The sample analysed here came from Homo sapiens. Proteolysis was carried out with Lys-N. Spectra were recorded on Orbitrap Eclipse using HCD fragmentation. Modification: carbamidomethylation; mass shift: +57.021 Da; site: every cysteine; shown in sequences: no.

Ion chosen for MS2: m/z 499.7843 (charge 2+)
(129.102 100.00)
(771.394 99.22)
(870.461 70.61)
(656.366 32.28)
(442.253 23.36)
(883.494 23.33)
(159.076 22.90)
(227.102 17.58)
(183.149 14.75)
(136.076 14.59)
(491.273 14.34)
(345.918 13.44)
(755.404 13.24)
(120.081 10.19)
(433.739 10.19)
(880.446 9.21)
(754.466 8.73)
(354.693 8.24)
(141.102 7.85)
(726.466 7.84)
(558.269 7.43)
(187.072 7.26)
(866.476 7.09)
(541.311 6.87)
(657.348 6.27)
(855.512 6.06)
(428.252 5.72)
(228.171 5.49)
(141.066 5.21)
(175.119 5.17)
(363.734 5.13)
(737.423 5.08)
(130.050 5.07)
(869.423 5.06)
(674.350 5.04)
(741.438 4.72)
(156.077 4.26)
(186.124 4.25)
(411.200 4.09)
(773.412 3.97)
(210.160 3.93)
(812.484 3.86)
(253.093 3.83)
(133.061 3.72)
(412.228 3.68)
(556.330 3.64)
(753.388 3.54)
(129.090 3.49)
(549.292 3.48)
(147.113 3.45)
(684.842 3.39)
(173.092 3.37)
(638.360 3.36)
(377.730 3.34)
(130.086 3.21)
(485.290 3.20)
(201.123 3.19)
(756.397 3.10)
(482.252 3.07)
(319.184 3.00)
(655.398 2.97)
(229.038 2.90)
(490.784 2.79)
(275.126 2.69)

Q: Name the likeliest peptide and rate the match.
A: KVDGRVVEP, 0.99

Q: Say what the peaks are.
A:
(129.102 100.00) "?"
(771.394 99.22) "y7"
(870.461 70.61) "y8"
(656.366 32.28) "y6"
(442.253 23.36) "b8++"
(883.494 23.33) "b8"
(159.076 22.90) "?"
(227.102 17.58) "y2-H2O"
(183.149 14.75) "?"
(136.076 14.59) "?"
(491.273 14.34) "parent-NH3++"
(345.918 13.44) "?"
(755.404 13.24) "?"
(120.081 10.19) "?"
(433.739 10.19) "b8-NH3++"
(880.446 9.21) "?"
(754.466 8.73) "b7"
(354.693 8.24) "?"
(141.102 7.85) "?"
(726.466 7.84) "?"
(558.269 7.43) "?"
(187.072 7.26) "?"
(866.476 7.09) "b8-NH3"
(541.311 6.87) "?"
(657.348 6.27) "?"
(855.512 6.06) "?"
(428.252 5.72) "?"
(228.171 5.49) "b2"
(141.066 5.21) "?"
(175.119 5.17) "?"
(363.734 5.13) "?"
(737.423 5.08) "b7-NH3"
(130.050 5.07) "?"
(869.423 5.06) "?"
(674.350 5.04) "?"
(741.438 4.72) "?"
(156.077 4.26) "?"
(186.124 4.25) "?"
(411.200 4.09) "?"
(773.412 3.97) "?"
(210.160 3.93) "b2-H2O"
(812.484 3.86) "?"
(253.093 3.83) "?"
(133.061 3.72) "?"
(412.228 3.68) "?"
(556.330 3.64) "b5"
(753.388 3.54) "y7-H2O"
(129.090 3.49) "?"
(549.292 3.48) "?"
(147.113 3.45) "?"
(684.842 3.39) "?"
(173.092 3.37) "?"
(638.360 3.36) "b6-NH3"
(377.730 3.34) "b7++"
(130.086 3.21) "?"
(485.290 3.20) "?"
(201.123 3.19) "?"
(756.397 3.10) "?"
(482.252 3.07) "?"
(319.184 3.00) "?"
(655.398 2.97) "b6"
(229.038 2.90) "?"
(490.784 2.79) "parent-H2O++"
(275.126 2.69) "?"

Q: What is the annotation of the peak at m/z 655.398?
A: m/z 655.398 is identified as b6, representing the first 6 residues (KVDGRV), charge 1+.

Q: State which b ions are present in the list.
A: b2, b5, b6, b7 and b8.

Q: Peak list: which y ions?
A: y6, y7 and y8.